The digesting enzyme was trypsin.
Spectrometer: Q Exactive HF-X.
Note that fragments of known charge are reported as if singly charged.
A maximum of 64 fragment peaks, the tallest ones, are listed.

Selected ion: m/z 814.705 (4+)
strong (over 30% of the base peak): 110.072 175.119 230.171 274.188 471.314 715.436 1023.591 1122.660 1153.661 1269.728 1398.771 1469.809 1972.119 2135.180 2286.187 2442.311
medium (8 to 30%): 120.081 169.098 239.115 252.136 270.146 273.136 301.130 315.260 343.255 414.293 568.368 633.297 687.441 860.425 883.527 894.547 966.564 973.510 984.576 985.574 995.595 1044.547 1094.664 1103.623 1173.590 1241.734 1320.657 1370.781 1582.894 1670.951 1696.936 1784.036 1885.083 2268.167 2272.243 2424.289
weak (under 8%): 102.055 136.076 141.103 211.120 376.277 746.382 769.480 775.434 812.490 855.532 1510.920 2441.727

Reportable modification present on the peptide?
Yes, this peptide carries a TMT 6/10/11-plex tag on the N-terminus, carbamidomethylation on C14 and a TMT 6/10/11-plex tag on K15.

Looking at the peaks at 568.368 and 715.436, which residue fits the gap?
The residue matching the gap of 147.068 is phenylalanine (F), residue mass 147.068.

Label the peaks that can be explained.
175.119 -> y1+ +R, 274.188 -> y2+ +V, 775.434 -> y7+, 985.574 -> y9+ +PL, 1153.661 -> y11+ +PA, 1510.920 -> y12+ +K[TMT6plex], 1670.951 -> y13+ +C[Carbamidomethyl], 1784.036 -> y14+ +L, 1885.083 -> y15+ +T, 1972.119 -> y16+ +S, 2135.180 -> y17+ +Y, 2272.243 -> y18+ +H, 343.255 -> b1+ +[TMT6plex]-L, 414.293 -> b2+ +A, 471.314 -> b3+ +G, 568.368 -> b4+ +P, 715.436 -> b5+ +F, 812.490 -> b6+ +P, 883.527 -> b7+ +A, 984.576 -> b8+ +T, 966.564 -> b8-H2O+, 1103.623 -> b9-H2O+, 315.260 -> a1+, 687.441 -> a5+, 855.532 -> a7+, 141.103 -> int. PA-CO, 169.098 -> int. PA, 211.120 -> int. TH-CO, 239.115 -> int. TH, 252.136 -> int. PAT-H2O, 270.146 -> int. PAT, 273.136 -> int. HY-CO, 301.130 -> int. HY, 102.055 -> E immonium, 110.072 -> H immonium, 120.081 -> F immonium, 136.076 -> Y immonium, 230.171 -> tag ion

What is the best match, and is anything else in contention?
{"[TMT6plex]-LAGPFPATHYSTLC[Carbamidomethyl]K[TMT6plex]PAPLTGTLEVR": "99%"}

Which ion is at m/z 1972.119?
Ion y16+ is the peak at m/z 1972.119: the last 16 residues (STLCKPAPLTGTLEVR), charge 1+.

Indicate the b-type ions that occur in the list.
b1, b2, b3, b4, b5, b6, b7 and b8.